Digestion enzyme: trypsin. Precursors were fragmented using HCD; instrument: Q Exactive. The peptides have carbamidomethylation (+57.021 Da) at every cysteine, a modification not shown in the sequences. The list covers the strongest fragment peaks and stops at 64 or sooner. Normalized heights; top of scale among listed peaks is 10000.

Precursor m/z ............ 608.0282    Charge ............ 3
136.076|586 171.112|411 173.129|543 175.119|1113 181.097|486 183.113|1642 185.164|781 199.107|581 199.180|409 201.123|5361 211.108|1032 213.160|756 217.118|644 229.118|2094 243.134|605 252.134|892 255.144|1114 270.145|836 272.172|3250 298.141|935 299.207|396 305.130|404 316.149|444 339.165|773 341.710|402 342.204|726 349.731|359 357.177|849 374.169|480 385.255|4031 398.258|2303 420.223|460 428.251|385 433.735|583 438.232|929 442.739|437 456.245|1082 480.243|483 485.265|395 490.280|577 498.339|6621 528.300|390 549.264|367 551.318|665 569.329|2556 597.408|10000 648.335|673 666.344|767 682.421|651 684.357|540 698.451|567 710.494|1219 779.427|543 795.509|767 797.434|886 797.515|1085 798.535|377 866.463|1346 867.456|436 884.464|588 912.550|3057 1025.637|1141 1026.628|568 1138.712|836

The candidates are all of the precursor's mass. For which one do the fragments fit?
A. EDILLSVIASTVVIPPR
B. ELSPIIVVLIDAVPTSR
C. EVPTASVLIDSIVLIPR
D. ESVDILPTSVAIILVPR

Result: C, EVPTASVLIDSIVLIPR. The matched b and y ions number 2 for A, 2 for B, 13 for C and 6 for D.

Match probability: 0.99
Peaks accounted for:
internal PT-CO	171.112
y1	175.119
internal PT-H2O	181.097
internal VL-CO	185.164
internal PT	199.107
a2	201.123
b2-H2O	211.108
internal VL	213.160
b2	229.118
internal PTA-H2O	252.134
y2-NH3	255.144
internal PTA	270.145
y2	272.172
internal IDS-H2O	298.141
y5^2+	299.207
internal IDS	316.149
internal LID	342.204
internal PTAS	357.177
y3	385.255
internal PTASV	456.245
b5-H2O	480.243
y4	498.339
internal PTASVL	569.329
y5	597.408
b7-H2O	666.344
b7	684.357
y6	710.494
b8-H2O	779.427
b8	797.434
y8	912.550
y9	1025.637
y10	1138.712